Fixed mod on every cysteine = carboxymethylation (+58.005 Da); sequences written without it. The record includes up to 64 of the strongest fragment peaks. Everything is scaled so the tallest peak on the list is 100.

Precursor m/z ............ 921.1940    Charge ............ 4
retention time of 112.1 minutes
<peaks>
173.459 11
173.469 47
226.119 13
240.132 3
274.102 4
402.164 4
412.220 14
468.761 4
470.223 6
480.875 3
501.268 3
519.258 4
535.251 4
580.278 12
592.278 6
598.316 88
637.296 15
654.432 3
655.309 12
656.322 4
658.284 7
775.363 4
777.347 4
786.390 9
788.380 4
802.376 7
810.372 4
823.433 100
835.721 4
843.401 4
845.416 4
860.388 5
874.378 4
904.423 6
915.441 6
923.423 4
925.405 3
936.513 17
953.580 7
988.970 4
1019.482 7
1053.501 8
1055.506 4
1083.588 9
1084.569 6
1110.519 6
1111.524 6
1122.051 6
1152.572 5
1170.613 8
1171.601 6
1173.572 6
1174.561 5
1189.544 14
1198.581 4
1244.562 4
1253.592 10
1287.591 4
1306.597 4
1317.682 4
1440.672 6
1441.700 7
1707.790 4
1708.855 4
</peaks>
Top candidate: TGDAGPVGPP[Oxidation]GPP[Oxidation]GPPGP[Oxidation]PGPPSGGFDFSFLPQPPQEK
Est. probability: 15%
Other possibilities: TGDAGPVGP[Oxidation]PGPP[Oxidation]GPPGPP[Oxidation]GPPSGGFDFSFLPQPPQEK (prob. 15%)
The fragments leave the site open.
Annotated peaks for the first candidate: int(PQ) 226.119 | b3 274.102 | b5 402.164 | y7 2+ 412.220 | y8 2+ 468.761 | y4 501.268 | int(PP[Oxidation]GPPG) 519.258 | int(PP[Oxidation]GPP[Oxidation]G) 535.251 | b7-H2O 580.278 | y5 598.316 | b8-H2O 637.296 | b8 655.309 | y7 823.433 | b11-H2O 904.423 | y8 936.513 | b12 1019.482 | y9 1083.588 | y10 1170.613 | b14 1189.544 | y23 2+ 1198.581 | y11 1317.682 | b17 1440.672 | b20 1707.790

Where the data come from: The material is from Sus scrofa. The sample: material: vocal fold; treatment: decellularized. The proteins had been digested by trypsin. The instrument in this experiment was Orbitrap Fusion.